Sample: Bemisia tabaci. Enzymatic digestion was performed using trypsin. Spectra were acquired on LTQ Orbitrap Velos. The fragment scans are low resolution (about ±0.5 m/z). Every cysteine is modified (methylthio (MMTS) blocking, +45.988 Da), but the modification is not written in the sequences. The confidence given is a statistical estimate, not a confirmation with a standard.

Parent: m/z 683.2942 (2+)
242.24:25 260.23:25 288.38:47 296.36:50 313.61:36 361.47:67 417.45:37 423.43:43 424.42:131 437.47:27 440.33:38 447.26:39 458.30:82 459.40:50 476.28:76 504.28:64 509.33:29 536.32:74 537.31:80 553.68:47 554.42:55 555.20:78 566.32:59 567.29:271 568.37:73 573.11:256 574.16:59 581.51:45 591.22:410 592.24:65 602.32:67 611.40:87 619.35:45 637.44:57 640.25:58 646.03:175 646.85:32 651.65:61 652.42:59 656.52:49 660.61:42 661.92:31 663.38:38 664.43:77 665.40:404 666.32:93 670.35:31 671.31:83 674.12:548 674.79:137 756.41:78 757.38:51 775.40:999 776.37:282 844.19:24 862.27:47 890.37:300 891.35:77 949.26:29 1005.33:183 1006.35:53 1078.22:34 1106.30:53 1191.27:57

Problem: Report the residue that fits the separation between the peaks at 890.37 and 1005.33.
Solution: Subtraction gives 114.96, which matches the residue mass of aspartate (D) (115.03).

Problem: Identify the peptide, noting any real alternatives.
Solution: GSDTDDPSSSEIR
Confidence: almost certain

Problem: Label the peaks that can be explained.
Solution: {"288.38": "y2 +IR", "417.45": "y3 +E", "504.28": "y4 +S", "775.40": "y7 +PSS", "890.37": "y8 +D", "1005.33": "y9 +D", "611.40": "y11(2+) +DT", "260.23": "b3 +GSD", "476.28": "b5 +TD", "862.27": "b9", "949.26": "b10 +S", "646.03": "y12-H2O(2+)", "458.30": "b5-H2O", "573.11": "b6-H2O", "670.35": "b7-H2O", "844.19": "b9-H2O", "591.22": "b6 or y5", "674.12": "p-H2O(2+)", "574.16": "b6-H2O iso1", "776.37": "y7 iso1", "891.35": "y8 iso1", "1006.35": "y9 iso1"}

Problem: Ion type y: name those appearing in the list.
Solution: y2, y3, y4, y7, y8, y9 and y11.

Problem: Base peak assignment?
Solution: The m/z 775.40 peak is y7, meaning the last 7 residues (PSSSEIR), charge 1+.

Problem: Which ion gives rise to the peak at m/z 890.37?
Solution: m/z 890.37 is identified as y8, representing the last 8 residues (DPSSSEIR), charge 1+.